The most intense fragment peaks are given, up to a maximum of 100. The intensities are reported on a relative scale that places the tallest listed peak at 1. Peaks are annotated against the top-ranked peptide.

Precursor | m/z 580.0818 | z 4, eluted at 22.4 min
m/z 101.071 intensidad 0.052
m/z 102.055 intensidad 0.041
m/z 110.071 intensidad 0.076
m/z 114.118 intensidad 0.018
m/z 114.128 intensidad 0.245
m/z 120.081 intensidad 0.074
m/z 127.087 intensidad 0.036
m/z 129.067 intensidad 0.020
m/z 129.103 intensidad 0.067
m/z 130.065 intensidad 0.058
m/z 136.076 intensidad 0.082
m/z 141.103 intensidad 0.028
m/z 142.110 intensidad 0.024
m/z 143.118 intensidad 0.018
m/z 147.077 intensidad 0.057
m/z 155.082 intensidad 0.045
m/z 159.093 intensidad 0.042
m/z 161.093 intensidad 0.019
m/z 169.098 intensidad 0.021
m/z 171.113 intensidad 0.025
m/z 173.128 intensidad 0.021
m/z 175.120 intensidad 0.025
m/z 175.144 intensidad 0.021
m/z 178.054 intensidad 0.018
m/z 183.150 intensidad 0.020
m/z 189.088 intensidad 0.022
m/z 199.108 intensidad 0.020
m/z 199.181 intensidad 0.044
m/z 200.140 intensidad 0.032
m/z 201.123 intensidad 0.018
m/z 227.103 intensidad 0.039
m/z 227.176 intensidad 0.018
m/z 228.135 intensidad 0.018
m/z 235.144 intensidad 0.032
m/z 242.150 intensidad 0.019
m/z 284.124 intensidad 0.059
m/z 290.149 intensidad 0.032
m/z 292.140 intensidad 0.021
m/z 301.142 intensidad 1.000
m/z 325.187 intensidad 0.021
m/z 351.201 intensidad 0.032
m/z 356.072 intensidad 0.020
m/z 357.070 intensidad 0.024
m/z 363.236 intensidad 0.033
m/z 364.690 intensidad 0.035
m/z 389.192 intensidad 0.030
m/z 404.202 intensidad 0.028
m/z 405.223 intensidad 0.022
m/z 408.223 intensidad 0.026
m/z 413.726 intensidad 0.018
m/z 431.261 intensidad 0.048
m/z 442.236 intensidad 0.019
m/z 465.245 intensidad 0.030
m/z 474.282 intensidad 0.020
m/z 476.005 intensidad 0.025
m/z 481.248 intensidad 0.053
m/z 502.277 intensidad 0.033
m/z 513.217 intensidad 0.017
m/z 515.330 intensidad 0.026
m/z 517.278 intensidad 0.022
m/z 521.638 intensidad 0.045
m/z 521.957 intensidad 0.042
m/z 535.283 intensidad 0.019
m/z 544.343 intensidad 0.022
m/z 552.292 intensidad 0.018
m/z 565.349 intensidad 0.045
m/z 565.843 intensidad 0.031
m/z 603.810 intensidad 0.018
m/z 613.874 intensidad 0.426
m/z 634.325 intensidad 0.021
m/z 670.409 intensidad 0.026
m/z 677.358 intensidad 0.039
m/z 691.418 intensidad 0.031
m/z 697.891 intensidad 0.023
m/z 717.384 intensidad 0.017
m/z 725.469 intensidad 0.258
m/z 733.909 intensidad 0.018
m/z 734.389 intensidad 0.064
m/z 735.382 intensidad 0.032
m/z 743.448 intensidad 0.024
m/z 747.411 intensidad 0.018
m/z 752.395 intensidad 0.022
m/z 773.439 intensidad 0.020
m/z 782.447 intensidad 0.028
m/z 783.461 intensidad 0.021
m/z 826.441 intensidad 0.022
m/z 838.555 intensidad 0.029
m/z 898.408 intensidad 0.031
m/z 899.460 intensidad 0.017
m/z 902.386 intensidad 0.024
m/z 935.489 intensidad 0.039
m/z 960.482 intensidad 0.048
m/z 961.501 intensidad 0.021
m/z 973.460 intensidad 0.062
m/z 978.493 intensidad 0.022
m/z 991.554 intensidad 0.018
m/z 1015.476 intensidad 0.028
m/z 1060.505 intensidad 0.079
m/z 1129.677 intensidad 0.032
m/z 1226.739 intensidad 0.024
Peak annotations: 175.120 y1 +R, 515.330 y4 +QVI, 725.469 y6 +PI, 363.236 y6 2+, 838.555 y7 +I, 1129.677 y10 +PGH, 565.349 y10 2+, 1226.739 y11 +P, 613.874 y11 2+, 670.409 y12 2+ +L, 783.461 y14 2+ +PE, 442.236 b4, 752.395 b8, 978.493 b10 +PE, 481.248 b5-H2O, 677.358 b7-H2O, 734.389 b8-H2O, 960.482 b10-H2O, 102.055 a1, 189.088 a2, 284.124 int. GPE, 292.140 int. PGH, 351.201 int. PGPV, 389.192 int. PPGH, 405.223 int. PGHI, 408.223 int. PGPVG, 502.277 int. PPGHI, 101.071 imm Q, 110.071 imm H
Top candidate: ESKPGPVGPELPPGHIPIQVIR, probability 90%
PTMs: none
Elemental formula: C106H173N29O29
Explained intensity: 33%
Bonds covered: 9 of 21
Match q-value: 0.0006
Protein: BAG family molecular chaperone regulator 3 (BAG3, O95817)
Residues: 322-343
Organism: Homo sapiens
Neutral mass: 2316.298 Da
Specificity: one end was not made by the enzyme
Order taken from the database: E1-P4, G5-G8, P9-E10, P13-H15, P17-I18, Q19-I21

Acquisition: Derived from Homo sapiens. Experimental condition: strain: HEK293; material: cells; genotype: BAG3-FLAG + empty Myc vector; extract: anti-FLAG immunoprecipitate, BAG3 gel band, trypsin digest. Proteolysis was carried out with trypsin. Peptides were fragmented with HCD and the spectra were recorded on Q Exactive.